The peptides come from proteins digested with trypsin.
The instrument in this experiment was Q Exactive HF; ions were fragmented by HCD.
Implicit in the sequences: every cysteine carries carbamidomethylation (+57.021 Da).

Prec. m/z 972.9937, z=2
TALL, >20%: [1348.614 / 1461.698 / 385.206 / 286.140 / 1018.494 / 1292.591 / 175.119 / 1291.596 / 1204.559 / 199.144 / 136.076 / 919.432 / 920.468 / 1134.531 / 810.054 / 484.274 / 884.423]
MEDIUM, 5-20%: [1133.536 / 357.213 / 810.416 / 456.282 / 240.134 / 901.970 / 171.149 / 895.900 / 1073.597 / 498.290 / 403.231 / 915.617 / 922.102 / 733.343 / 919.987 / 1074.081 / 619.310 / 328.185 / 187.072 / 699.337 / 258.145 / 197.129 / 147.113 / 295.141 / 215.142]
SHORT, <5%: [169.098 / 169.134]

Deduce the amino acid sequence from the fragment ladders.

The 2+ precursor ion, m/z 972.9937, has neutral mass 1943.973 Da.

y-ion ladder, read starting at the C-terminus, from H2O plus a proton (19.018):
y1 175.119: +156.101 = R
y3 403.231: +228.112 = possibly D + L/I, or E + V, or M + P
y5 619.310: +216.079 = possibly D + T, or E + S
y6 733.343: +114.033 = N
y7 919.432: +186.089 = W
y8 1018.494: +99.062 = V
y9 1133.536: +115.042 = D
y10 1204.559: +71.023 = A
y11 1291.596: +87.037 = S
y12 1348.614: +57.018 = G
y13 1461.698: +113.084 = L/I
From the end of the y ladder to the whole peptide (MH+): 483.28 = an open gap

Take a proton (1.007) as the start and read the b series from the N-terminus:
b2 199.144: +198.137 = a gap consistent with V + V
b3 328.185: +129.041 = E
b4 385.206: +57.021 = G
b5 484.274: +99.068 = V

From these steps alone: <198.137>EGVLGSADVWN<216.079><228.112>R. L is written for L/I.

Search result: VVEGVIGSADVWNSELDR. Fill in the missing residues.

The gap of 198.137 is VV, calculated 198.137.
The gap of 216.079 is SE, calculated 216.075.
The gap of 228.112 is LD, calculated 228.111.
Whole peptide: calculated 1943.959 Da, measured 1943.973.

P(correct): 0.90
Ions assigned:
175.12	y(1)+
403.23	y(3)+
619.31	y(5)+
733.34	y(6)+
919.43	y(7)+
1018.49	y(8)+
1133.54	y(9)+
1204.56	y(10)+
1291.60	y(11)+
1348.61	y(12)+
1461.70	y(13)+
199.14	b(2)+
328.19	b(3)+
385.21	b(4)+
484.27	b(5)+
171.15	a(2)+
357.21	a(4)+
456.28	a(5)+
187.07	internal-EG
240.13	internal-IGS-H2O
258.15	internal-IGS
286.14	internal-VEG
1134.53	y(9)+ 13C
1292.59	y(11)+ 13C